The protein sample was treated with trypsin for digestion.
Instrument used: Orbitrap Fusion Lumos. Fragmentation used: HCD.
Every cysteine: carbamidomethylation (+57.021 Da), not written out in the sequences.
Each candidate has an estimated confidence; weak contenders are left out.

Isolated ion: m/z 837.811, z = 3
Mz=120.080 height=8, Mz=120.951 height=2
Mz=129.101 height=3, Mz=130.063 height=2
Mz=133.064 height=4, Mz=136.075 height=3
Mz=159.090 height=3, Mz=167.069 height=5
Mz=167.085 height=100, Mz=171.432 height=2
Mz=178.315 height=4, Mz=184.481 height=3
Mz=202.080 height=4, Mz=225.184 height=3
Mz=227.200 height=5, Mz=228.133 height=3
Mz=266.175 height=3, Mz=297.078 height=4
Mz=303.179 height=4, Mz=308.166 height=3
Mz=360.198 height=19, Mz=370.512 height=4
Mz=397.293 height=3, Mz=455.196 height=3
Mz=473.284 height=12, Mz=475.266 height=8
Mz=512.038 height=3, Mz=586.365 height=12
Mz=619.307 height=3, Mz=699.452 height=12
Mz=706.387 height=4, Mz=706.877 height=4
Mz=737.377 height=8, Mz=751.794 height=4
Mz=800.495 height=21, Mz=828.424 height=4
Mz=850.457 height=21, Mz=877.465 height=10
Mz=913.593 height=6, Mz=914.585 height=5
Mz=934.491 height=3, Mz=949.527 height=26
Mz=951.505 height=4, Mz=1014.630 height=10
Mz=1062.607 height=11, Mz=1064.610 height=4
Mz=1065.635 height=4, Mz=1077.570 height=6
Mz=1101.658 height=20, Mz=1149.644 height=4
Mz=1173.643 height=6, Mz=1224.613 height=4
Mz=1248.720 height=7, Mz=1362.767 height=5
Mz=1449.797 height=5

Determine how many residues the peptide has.
Its length is 23 residues.

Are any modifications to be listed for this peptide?
No reportable modification.

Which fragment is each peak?
y2 +QR = 303.18, y3 +G = 360.20, y4 +L = 473.28, y5 +L = 586.37, y6 +L = 699.45, y7 +T = 800.50, y8 +L = 913.59, y9 +T = 1014.63, y10 +S = 1101.66, y11 +F = 1248.72, y12 +N = 1362.77, y13 +S = 1449.80, b3 +GLH = 308.17, b7 = 737.38, b8 +L = 850.46, b9 +V = 949.53, b9++ = 475.27, b10 +L = 1062.61, b11 +S = 1149.64, SN internal = 202.08, LN internal = 228.13, immonium F = 120.08

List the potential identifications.
GLHLNMALVLSNFSTLTLLLGQR
Reliability: 0.99

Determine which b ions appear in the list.
b3, b7, b8, b9, b10 and b11.

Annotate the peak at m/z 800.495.
Assignment for m/z 800.495: y7, i.e. the last 7 residues (TLLLGQR), charge 1+.

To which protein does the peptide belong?
Epoxide hydrolase 1 (EPHX1, P07099), residues 245 to 267.

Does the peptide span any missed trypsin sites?
None.